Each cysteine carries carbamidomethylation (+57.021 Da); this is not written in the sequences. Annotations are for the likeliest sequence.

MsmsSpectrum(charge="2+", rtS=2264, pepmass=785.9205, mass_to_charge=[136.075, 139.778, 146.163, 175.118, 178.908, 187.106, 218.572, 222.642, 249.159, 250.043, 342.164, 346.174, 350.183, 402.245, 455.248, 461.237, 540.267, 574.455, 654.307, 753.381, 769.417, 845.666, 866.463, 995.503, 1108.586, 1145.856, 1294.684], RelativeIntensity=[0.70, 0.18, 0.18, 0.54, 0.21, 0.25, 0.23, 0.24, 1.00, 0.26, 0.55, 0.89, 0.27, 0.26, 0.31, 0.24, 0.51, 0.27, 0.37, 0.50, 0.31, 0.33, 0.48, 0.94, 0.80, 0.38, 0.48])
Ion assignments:
175.118,y1+ +R
540.267,y4+ +PMH
654.307,y5+ +N
753.381,y6+ +V
866.463,y7+ +I
995.503,y8+ +E
1108.586,y9+ +I
1294.684,y11+ +SV
346.174,b3-H2O+
249.159,a2+
187.106,int. SV
136.075,Imm-Y
Candidates, best first:
* YISVIEIVNPMHR	99%
Theoretical neutral mass: 1569.8337 Da
Mass error: -4.6 ppm
Explained intensity: 64%
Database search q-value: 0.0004
Taxon: Flavobacterium johnsoniae
Measured neutral mass: 1569.826 Da
Order taken from the database: Y1-I2, S3-V4, P10-H12

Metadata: Origin (species): Flavobacterium johnsoniae UW101. Conditions of this sample: strain: UW101; material: soluble fraction; extract: SDS-PAGE gel bands, trypsin digest. The protein sample was treated with trypsin for digestion. Instrument = Orbitrap Fusion Lumos.